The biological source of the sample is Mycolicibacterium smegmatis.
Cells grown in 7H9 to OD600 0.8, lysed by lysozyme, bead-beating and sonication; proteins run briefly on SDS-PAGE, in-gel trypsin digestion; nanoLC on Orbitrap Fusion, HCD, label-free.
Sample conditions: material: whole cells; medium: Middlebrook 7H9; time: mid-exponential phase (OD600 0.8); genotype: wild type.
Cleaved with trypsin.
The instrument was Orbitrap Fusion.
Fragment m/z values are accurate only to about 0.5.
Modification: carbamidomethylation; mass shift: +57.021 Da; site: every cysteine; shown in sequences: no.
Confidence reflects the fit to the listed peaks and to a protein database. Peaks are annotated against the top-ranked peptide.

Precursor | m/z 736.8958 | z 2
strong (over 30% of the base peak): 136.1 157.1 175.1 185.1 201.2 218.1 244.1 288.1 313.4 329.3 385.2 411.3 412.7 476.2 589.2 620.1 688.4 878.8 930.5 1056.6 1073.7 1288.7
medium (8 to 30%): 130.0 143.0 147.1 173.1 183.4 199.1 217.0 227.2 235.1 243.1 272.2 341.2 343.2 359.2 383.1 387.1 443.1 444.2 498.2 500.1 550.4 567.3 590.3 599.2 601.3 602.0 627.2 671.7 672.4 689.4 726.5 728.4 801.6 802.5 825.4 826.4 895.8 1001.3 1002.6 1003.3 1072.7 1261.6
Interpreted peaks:
130.0  y1-NH3
147.1  y1
157.1  a2
185.1  b2
218.1  y2
383.1  b4-H2O
476.2  y4
589.2  y5
590.3  y5 13C
672.4  b7
688.4  y6
689.4  y6 13C
801.6  y7
930.5  y8
1072.7  y10
1288.7  y12
Top hit: IATDAAELVLEEAK
Probability: 99%
PTMs: none | Calculated monoisotopic mass: 1471.7770 Da | Error: +0.0 ppm | Intensity explained: 33% | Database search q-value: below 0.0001 | Protein: 2-isopropylmalate synthase (leuA, I7GGA0) | Precursor neutral mass: 1471.777 Da